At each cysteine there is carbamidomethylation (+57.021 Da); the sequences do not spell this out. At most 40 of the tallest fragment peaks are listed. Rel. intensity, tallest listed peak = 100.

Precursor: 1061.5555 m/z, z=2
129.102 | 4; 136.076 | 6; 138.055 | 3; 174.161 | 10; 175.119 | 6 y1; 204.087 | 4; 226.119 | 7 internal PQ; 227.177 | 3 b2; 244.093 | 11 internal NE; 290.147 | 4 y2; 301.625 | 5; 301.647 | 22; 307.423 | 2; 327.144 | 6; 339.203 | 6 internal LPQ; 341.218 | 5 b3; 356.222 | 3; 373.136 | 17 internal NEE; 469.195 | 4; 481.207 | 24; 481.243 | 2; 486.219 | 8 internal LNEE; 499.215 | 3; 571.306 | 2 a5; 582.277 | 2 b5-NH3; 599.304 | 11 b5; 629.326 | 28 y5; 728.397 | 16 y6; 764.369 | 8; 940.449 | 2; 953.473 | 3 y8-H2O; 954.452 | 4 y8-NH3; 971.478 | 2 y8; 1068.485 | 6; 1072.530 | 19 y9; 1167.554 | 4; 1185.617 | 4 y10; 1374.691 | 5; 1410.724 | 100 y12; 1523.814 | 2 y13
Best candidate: LLNEELPQLTQDVPLEDR (confident, 99%)
Modifications: none; Chemical formula: C92H152N24O33; Calculated mass: 2121.0954 Da; Mass error: +0.5 ppm; Bonds covered: 11 of 17; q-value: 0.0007; Taxon: Xenopus laevis; Order not fixed by the main ion series: P7-Q8, Q11-D12, P14-E16

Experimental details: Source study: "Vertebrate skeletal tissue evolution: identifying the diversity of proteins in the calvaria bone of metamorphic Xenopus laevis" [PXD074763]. Material from Xenopus laevis was analysed. The digesting enzyme was trypsin. Data were collected on Q Exactive HF-X. Note that fragments of known charge are reported as if singly charged.